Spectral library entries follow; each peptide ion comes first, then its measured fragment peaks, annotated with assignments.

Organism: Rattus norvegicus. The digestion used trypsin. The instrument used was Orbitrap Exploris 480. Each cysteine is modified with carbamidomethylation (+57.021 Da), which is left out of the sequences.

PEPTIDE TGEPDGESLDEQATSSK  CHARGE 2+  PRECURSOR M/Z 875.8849
[129.102,6] (y1-H2O)
[147.113,5] (y1)
[159.076,8] (b2)
[213.087,4]
[215.103,3]
[217.082,5]
[226.328,23]
[234.145,17] (y2)
[245.077,13]
[288.119,4] (b3)
[305.182,34]
[318.130,3]
[321.177,3] (y3)
[330.129,22]
[346.124,24]
[358.160,3] (internal LDE)
[399.150,5] (internal GEPD)
[418.266,23]
[422.225,4] (y4)
[431.177,6]
[459.172,100]
[459.207,5]
[493.260,4] (y5)
[530.244,3]
[547.308,17]
[572.256,54]
[643.293,22]
[662.337,4]
[714.294,2]
[723.819,3] (y14-NH3++)
[730.323,3]
[732.328,13] (y14++)
[750.360,4] (y7)
[763.382,10]
[865.390,6] (y8)
[978.479,4] (y9)
[1065.505,9] (y10)
[1251.571,6] (y12)
[1366.597,4] (y13)
[1463.648,6] (y14)
Estimated confidence: confident, 99%

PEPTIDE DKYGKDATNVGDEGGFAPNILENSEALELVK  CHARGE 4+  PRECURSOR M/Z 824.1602
[120.081,51] (imm F)
[147.113,30] (y1)
[184.108,15] (internal PN-CO)
[212.103,100] (internal PN)
[226.118,14] (b2-H2O)
[226.318,20]
[226.333,54]
[243.134,19] (internal LE)
[244.128,11] (b2)
[246.181,13] (y2)
[280.166,19]
[283.140,13] (internal APN)
[297.191,14]
[325.187,30] (internal PNI)
[359.265,21] (y3)
[488.307,23] (y4)
[601.391,19] (y5)
[644.283,10]
[672.428,31] (y6)
[801.473,24] (y7)
[849.394,11]
[879.413,8] (b8)
[888.504,30] (y8)
[947.562,8]
[960.431,11] (b19-NH3++)
[993.461,10] (b9)
[1002.549,52] (y9)
[1092.531,16] (b10)
[1131.589,64] (y10)
[1244.674,40] (y11)
[1264.573,8]
[1264.578,11] (b12)
[1507.663,21] (b15)
[1568.852,13] (y14)
[1626.739,17] (a16)
[1654.736,21] (b16)
[1725.770,75] (b17)
[1936.867,56] (b19)
[2021.954,10] (a20)
[2049.955,17] (b20)
Estimated confidence: confident, 99%

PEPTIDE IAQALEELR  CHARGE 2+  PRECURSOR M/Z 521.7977
[120.081,38]
[129.102,74]
[136.076,100]
[143.081,10]
[147.113,20]
[157.134,61] (a2)
[171.077,9]
[175.119,26] (y1)
[178.053,31]
[185.129,31] (b2)
[200.103,11]
[226.119,15]
[226.316,12]
[226.332,57]
[247.108,36]
[261.156,34]
[264.134,16]
[274.118,11]
[288.203,26] (y2)
[313.188,10] (b3)
[374.240,19]
[417.245,11] (y3)
[420.732,18] (y7-H2O++)
[473.282,19]
[487.324,16]
[512.777,15]
[546.287,18] (y4)
[586.366,16]
[588.371,23]
[635.281,17]
[651.312,12]
[659.370,25] (y5)
[723.426,14]
[730.409,50] (y6)
[751.435,17]
[782.344,12]
[794.462,14]
[858.467,29] (y7)
[923.505,13]
[929.506,27] (y8)
Estimated confidence: confident, 99%